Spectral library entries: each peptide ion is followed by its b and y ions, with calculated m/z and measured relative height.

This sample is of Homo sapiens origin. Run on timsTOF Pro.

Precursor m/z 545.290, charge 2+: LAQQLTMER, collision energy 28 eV
304.162 = 27% <y2>, 313.187 = 87% <b3>, 435.202 = 48% <y3>, 441.246 = 49% <b4>, 536.250 = 78% <y4>, 554.330 = 27% <b5>
649.334 = 100% <y5>, 777.392 = 66% <y6>, 905.451 = 48% <y7>, 976.488 = 73% <y8>

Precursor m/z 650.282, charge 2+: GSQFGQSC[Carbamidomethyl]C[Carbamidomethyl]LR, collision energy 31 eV
273.119 = 52% <b3>, 288.203 = 28% <y2>, 420.188 = 59% <b4>, 448.234 = 7% <y3>, 605.268 = 7% <b6>, 608.264 = 74% <y4>
695.296 = 29% <y5>, 823.355 = 23% <y6>, 880.376 = 100% <y7>, 1027.445 = 21% <y8>, 1155.503 = 12% <y9>

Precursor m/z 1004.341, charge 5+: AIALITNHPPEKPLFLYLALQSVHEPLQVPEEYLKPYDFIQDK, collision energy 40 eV
256.166 = 59% <b3>, 369.250 = 100% <b4>, 583.381 = 43% <b6>, 633.840 = 27% <y10++>, 643.367 = 48% <b12++>, 650.351 = 66% <y5>
765.378 = 13% <y6>, 844.414 = 28% <y13++>, 878.511 = 51% <b16++>, 1016.585 = 50% <b18++>, 1025.494 = 36% <y8>, 1111.573 = 46% <y18++>
1244.623 = 18% <y20++>, 1285.726 = 20% <b12>

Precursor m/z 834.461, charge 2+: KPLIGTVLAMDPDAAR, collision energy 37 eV
317.193 = 64% <y3>, 339.239 = 95% <b3>, 452.323 = 70% <b4>, 509.345 = 44% <b5>, 529.273 = 100% <y5>, 610.392 = 44% <b6>
644.300 = 83% <y6>, 709.461 = 57% <b7>, 775.340 = 71% <y7>, 822.545 = 29% <b8>, 846.377 = 48% <y8>, 959.461 = 68% <y9>
1024.622 = 13% <b10>, 1058.530 = 26% <y10>, 1139.649 = 65% <b11>, 1216.599 = 51% <y12>, 1329.683 = 35% <y13>, 1442.767 = 13% <y14>
1539.820 = 47% <y15>

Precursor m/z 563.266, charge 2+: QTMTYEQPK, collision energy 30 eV
244.166 = 58% <y2>, 372.224 = 44% <y3>, 501.267 = 60% <y4>, 664.330 = 100% <y5>, 754.308 = 28% <b6>, 765.378 = 77% <y6>
896.418 = 62% <y7>, 979.419 = 38% <b8>, 997.466 = 11% <y8>

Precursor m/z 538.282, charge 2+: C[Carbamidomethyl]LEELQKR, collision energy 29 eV
274.122 = 49% <b2>, 303.214 = 7% <y2>, 403.165 = 24% <b3>, 431.272 = 23% <y3>, 532.207 = 39% <b4>, 544.357 = 100% <y4>
673.399 = 26% <y5>, 802.442 = 49% <y6>, 915.526 = 47% <y7>

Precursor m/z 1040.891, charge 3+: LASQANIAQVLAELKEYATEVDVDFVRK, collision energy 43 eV
382.227 = 80% <y6++>, 400.219 = 75% <b4>, 471.256 = 100% <b5>, 549.351 = 10% <y4>, 664.378 = 48% <y5>, 698.383 = 24% <b7>
769.420 = 60% <b8>, 840.470 = 28% <b16++>, 878.473 = 61% <y7>, 971.002 = 11% <y16++>, 996.547 = 22% <b10>, 1063.062 = 32% <y18++>
1072.565 = 96% <b20++>, 1176.626 = 88% <y20++>, 1212.145 = 52% <y21++>, 1229.147 = 42% <b23++>, 1278.669 = 49% <y11>, 1325.708 = 70% <y23++>
1361.227 = 45% <y24++>, 1422.795 = 42% <b14>, 1468.772 = 30% <y26++>

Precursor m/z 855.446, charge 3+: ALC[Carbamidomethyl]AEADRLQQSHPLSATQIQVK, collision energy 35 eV
246.181 = 71% <y2>, 345.159 = 26% <b3>, 374.240 = 40% <y3>, 416.196 = 48% <b4>, 611.351 = 100% <y11++>, 672.322 = 65% <b12++>
740.852 = 69% <b13++>, 987.583 = 59% <y9>, 1010.550 = 41% <y18++>, 1039.508 = 22% <b19++>, 1084.636 = 26% <y10>, 1096.050 = 42% <b20++>
1110.590 = 24% <y20++>, 1209.613 = 37% <b22++>, 1343.637 = 23% <b12>

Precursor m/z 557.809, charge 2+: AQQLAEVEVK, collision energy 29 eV
328.162 = 31% <b3>, 375.224 = 31% <y3>, 441.246 = 19% <b4>, 474.292 = 31% <y4>, 512.283 = 42% <b5>, 603.335 = 32% <y5>
641.325 = 8% <b6>, 674.372 = 100% <y6>, 787.456 = 35% <y7>, 915.515 = 55% <y8>

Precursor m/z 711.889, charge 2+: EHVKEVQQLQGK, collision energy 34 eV
267.109 = 51% <b2>, 332.193 = 100% <y3>, 366.177 = 40% <b3>, 445.277 = 71% <y4>, 573.336 = 56% <y5>, 623.315 = 9% <b5>
722.383 = 19% <b6>, 800.462 = 44% <y7>, 929.505 = 33% <y8>, 978.500 = 27% <b8>, 1057.600 = 9% <y9>, 1091.584 = 20% <b9>
1156.668 = 33% <y10>, 1219.643 = 36% <b10>

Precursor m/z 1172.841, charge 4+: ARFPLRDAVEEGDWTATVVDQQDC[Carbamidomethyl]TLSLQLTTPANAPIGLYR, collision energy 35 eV
338.182 = 11% <y2>, 359.716 = 80% <y6++>, 508.288 = 54% <y4>, 536.301 = 100% <y10++>, 586.825 = 82% <y11++>, 718.425 = 69% <y6>
728.863 = 38% <b13++>, 757.920 = 60% <y14++>, 974.542 = 38% <y9>, 1008.003 = 57% <b18++>, 1071.595 = 47% <y10>, 1115.050 = 80% <b20++>
1172.642 = 11% <y11>, 1300.622 = 57% <b23++>, 1514.833 = 52% <y14>, 1651.791 = 24% <b29++>

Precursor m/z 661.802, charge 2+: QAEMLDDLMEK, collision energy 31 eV
329.146 = 33% <b3>, 407.196 = 100% <y3>, 520.280 = 28% <y4>, 635.307 = 34% <y5>, 750.334 = 44% <y6>, 863.418 = 78% <y7>
994.458 = 46% <y8>, 1123.501 = 15% <y9>

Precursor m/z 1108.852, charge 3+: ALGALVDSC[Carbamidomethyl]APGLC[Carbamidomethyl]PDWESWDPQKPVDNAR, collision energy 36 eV
512.780 = 13% <y9++>, 525.340 = 36% <b6>, 640.366 = 38% <b7>, 671.347 = 36% <y6>, 727.398 = 90% <b8>, 887.429 = 51% <b9>
958.466 = 51% <b10>, 1050.466 = 97% <y17++>, 1107.008 = 13% <y18++>, 1184.045 = 61% <y20++>, 1219.563 = 55% <y21++>, 1225.625 = 100% <b13>
1385.655 = 28% <b14>, 1400.608 = 59% <y24++>, 1450.142 = 42% <y25++>, 1506.684 = 54% <y26++>

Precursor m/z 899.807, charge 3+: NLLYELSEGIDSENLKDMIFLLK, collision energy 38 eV
228.134 = 21% <b2>, 341.218 = 55% <b3>, 504.282 = 44% <b4>, 633.324 = 12% <b5>, 725.902 = 100% <y12++>, 764.474 = 38% <y6>
868.469 = 62% <y15++>, 976.506 = 41% <y17++>, 1007.596 = 43% <y8>, 1032.993 = 80% <b18++>, 1033.048 = 60% <y18++>, 1097.569 = 8% <y19++>
1179.101 = 37% <y20++>, 1235.643 = 57% <y21++>, 1363.765 = 8% <y11>, 1450.797 = 60% <y12>